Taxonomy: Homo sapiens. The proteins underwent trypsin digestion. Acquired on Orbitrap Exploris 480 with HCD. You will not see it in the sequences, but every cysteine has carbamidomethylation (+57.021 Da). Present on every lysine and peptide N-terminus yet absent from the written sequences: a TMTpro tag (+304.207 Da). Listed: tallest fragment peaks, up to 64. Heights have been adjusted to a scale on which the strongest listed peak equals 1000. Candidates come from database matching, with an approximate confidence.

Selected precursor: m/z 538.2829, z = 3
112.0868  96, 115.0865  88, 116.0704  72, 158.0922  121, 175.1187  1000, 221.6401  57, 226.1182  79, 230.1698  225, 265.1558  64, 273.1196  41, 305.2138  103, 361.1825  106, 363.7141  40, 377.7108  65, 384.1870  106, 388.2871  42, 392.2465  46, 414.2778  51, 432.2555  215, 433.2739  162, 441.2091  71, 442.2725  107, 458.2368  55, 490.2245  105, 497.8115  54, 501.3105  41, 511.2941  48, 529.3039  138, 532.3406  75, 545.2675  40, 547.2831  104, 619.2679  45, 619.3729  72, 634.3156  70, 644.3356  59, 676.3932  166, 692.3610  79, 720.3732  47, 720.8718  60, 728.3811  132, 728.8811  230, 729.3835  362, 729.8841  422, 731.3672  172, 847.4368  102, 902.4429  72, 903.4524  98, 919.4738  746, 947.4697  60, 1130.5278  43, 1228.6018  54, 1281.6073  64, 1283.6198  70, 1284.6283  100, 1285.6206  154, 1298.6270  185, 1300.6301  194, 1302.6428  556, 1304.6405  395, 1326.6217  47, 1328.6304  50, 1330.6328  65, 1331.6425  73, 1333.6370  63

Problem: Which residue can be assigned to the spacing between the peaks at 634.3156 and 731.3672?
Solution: The interval measures 97.0516 and matches proline (P), residue mass 97.0528.

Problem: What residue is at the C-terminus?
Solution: R = arginine.

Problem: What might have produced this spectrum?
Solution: HSPQQPSN[+0.9840]GSLR
Confidence: 99%
Other contenders: none

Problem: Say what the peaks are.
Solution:
175.1187: y1
432.2555: y4
731.3672: y7
529.3039: b2
158.0922: y1-NH3
442.2725: b1
547.2831: y5
305.2138: intact tag
112.0868: immonium R-NH3
441.2091: internal SPQQ
634.3156: y6
377.7108: b4^2
265.1558: b2^2
221.6401: b1^2
414.2778: a1
511.2941: b2-H2O
501.3105: a2

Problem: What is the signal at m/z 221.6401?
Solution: At m/z 221.6401 the ion is b1^2, which denotes the first residue (H), charge 2+.

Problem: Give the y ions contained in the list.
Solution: y1, y4, y5, y6 and y7.